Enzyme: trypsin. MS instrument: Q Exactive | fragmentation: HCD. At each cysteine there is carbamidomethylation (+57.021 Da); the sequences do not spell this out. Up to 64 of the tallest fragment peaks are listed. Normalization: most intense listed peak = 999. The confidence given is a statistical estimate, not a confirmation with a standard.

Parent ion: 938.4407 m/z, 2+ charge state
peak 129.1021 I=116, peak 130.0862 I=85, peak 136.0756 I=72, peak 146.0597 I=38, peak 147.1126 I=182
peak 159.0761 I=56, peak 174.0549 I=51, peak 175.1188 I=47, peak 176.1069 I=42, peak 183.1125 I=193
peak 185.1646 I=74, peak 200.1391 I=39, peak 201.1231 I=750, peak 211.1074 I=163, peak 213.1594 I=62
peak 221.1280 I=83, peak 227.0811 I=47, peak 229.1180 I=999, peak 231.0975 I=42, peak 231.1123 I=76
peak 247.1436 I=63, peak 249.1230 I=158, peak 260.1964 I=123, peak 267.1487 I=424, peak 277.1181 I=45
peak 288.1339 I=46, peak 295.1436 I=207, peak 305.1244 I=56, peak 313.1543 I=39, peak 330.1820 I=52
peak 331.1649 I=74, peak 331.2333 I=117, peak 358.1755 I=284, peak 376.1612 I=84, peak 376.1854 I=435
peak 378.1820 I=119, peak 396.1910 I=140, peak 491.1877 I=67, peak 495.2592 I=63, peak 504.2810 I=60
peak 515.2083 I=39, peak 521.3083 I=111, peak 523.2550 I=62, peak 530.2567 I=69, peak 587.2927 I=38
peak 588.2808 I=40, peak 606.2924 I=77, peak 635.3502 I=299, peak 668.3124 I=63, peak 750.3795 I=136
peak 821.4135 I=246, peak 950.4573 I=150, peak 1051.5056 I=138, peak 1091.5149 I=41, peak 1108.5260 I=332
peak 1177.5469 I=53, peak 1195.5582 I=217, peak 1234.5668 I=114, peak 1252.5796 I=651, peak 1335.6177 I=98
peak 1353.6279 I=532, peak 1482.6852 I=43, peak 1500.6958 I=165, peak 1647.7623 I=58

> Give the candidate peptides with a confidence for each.
1. EVFFTGSGTEADNW(+3.99)AIK (strong, 90%)

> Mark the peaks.
y1-H2O (129.1021), y1-NH3 (130.0862), y1 (147.1126), int(TG) (159.0761), a2 (201.1231), b2-H2O (211.1074), int(FT-CO) (221.1280), b2 (229.1180), int(TE) (231.0975), int(FT-H2O) (231.1123), int(VF) (247.1436), int(FT) (249.1230), y2 (260.1964), int(FF-CO) (267.1487), int(FF) (295.1436), int(NW(+3.99)) (305.1244), y3 (331.2333), b3-H2O (358.1755), int(NW(+3.99)A) (376.1612), b3 (376.1854), int(FFT-H2O) (378.1820), int(FFT) (396.1910), int(ADNW(+3.99)) (491.1877), a4 (495.2592), y4-NH3 (504.2810), y4 (521.3083), b4 (523.2550), b5-H2O (606.2924), y5 (635.3502), y13-H2O++ (668.3124), y6 (750.3795), y7 (821.4135), y8 (950.4573), y9 (1051.5056), y10 (1108.5260), y11-H2O (1177.5469), y11 (1195.5582), y12-H2O (1234.5668), y12 (1252.5796), y13-H2O (1335.6177), y13 (1353.6279), y14-H2O (1482.6852), y14 (1500.6958), y15 (1647.7623)

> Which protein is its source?
Cysteine desulfurase IscS (iscS, A3DDC6, Acetivibrio thermocellus), residues 67 to 83.

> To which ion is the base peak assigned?
m/z 229.1180 is due to b2, that is, the first 2 residues (EV), charge 1+.